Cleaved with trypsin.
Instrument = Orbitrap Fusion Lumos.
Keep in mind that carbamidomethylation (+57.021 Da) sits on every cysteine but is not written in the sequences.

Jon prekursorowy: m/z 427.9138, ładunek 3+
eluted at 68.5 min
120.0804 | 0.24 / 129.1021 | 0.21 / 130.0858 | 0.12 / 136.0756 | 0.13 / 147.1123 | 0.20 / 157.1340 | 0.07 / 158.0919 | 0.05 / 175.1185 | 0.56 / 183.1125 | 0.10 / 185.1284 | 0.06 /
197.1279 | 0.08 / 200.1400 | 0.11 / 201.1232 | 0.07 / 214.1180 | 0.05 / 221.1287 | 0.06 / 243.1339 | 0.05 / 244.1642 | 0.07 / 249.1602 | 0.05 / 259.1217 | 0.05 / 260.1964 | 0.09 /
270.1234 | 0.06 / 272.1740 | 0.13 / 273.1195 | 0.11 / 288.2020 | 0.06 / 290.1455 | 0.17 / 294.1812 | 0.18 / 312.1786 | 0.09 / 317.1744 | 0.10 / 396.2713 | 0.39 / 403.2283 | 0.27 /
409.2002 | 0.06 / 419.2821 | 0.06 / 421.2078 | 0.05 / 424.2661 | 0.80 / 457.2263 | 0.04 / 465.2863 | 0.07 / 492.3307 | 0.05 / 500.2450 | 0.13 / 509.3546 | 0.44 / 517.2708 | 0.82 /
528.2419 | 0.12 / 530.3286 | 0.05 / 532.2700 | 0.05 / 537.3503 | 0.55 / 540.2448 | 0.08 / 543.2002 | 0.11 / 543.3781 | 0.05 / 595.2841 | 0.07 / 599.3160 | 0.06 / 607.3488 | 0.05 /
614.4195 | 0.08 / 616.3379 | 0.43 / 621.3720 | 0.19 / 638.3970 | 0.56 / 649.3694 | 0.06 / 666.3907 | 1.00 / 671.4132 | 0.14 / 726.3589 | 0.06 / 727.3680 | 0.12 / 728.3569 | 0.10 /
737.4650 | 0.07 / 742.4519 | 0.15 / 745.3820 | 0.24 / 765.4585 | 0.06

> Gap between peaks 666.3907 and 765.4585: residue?
The difference is 99.0678, which corresponds to valine (V), residue mass 99.0684.

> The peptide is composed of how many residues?
Peptide length = 11 residues.

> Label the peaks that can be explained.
{"y1": 175.1185, "y2": 290.1455, "y3": 403.2283, "y4": 517.2708, "y5": 616.3379, "y6": 745.3820, "b4": 424.2661, "b5": 537.3503, "b6": 666.3907, "b7": 765.4585, "y1-NH3": 158.0919, "y2-NH3": 273.1195, "y4-NH3": 500.2450, "y5-NH3": 599.3160, "y6-H2O": 727.3680, "y6-NH3": 728.3569, "b6-NH3": 649.3694, "a4": 396.2713, "a5": 509.3546, "a6": 638.3970, "a7": 737.4650, "internal VN": 214.1180, "internal LE": 243.1339}

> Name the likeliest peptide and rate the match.
* RPGLLEVNIDR [firm, 99%]

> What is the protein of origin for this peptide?
Dynein heavy chain tail domain-containing protein (g.832, A0A1B6FLY6, Cuerna arida), residues 686 to 696.